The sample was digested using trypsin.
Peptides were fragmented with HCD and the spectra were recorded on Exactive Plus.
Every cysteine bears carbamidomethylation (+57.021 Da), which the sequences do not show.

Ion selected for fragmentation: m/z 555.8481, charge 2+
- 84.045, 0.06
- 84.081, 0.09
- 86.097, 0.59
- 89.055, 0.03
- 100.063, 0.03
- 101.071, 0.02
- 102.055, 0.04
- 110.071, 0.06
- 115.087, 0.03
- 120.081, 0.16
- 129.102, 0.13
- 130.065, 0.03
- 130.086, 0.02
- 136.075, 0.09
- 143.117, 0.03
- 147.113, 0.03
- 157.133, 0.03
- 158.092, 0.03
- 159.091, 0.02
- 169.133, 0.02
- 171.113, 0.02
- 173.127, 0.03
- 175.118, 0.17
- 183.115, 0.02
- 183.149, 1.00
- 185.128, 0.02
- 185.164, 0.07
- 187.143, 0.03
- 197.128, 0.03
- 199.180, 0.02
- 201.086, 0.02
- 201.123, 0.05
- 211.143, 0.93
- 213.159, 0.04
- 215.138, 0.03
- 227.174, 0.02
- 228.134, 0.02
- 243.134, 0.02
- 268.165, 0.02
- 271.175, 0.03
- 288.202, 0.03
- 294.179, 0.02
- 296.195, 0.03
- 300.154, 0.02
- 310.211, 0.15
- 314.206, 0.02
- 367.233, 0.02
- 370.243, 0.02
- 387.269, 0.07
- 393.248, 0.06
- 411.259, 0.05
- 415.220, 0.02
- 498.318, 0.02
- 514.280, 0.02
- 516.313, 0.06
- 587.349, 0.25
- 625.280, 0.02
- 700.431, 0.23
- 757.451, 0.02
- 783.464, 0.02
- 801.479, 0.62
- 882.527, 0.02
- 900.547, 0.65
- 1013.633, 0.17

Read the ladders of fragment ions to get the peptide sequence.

For precursor m/z 555.8481 and charge 2+: neutral mass 1109.682 Da.

y-ion series, C-terminus onward, starting at 19.018 (water plus a proton):
y1 175.118: +156.100 = R
y2 288.202: +113.084 = L/I
y3 387.269: +99.067 = V
y4 516.313: +129.044 = E
y5 587.349: +71.036 = A
y6 700.431: +113.082 = L/I
y7 801.479: +101.048 = T
y8 900.547: +99.068 = V
y9 1013.633: +113.086 = L/I
Step from the final y ion to the whole peptide (MH+): 97.06 = P

Stepping through the b ions from the N-terminus, beginning from a proton (1.007):
b2 211.143: +210.136 = a gap that could be L/I + P
b3 310.211: +99.068 = V
b4 411.259: +101.048 = T

Peptide match PLVTLAEVLR; calc. mass 1109.681 Da. Note that the steps do not separate L from I.

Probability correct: 0.99
Identified fragments:
m/z 84.045: imm. E-H2O
m/z 86.097: imm. L/I
m/z 102.055: imm. E
m/z 157.133: int LA-CO
m/z 158.092: y1-NH3
m/z 173.127: int VT-CO
m/z 175.118: y1
m/z 183.149: a2
m/z 185.128: int LA
m/z 185.164: int LV-CO
m/z 187.143: int TL-CO
m/z 197.128: int TL-H2O
m/z 201.086: int AE
m/z 201.123: int VT
m/z 211.143: b2
m/z 213.159: int LV
m/z 215.138: int TL
m/z 271.175: y2-NH3
m/z 288.202: y2
m/z 294.179: y5++
m/z 296.195: int LVT-H2O
m/z 300.154: int AEV
m/z 310.211: b3
m/z 314.206: int LVT
m/z 370.243: y3-NH3
m/z 387.269: y3
m/z 393.248: b4-H2O
m/z 411.259: b4
m/z 415.220: int TLAE
m/z 498.318: y9-H2O++
m/z 516.313: y4
m/z 587.349: y5
m/z 700.431: y6
m/z 783.464: y7-H2O
m/z 801.479: y7
m/z 900.547: y8
m/z 1013.633: y9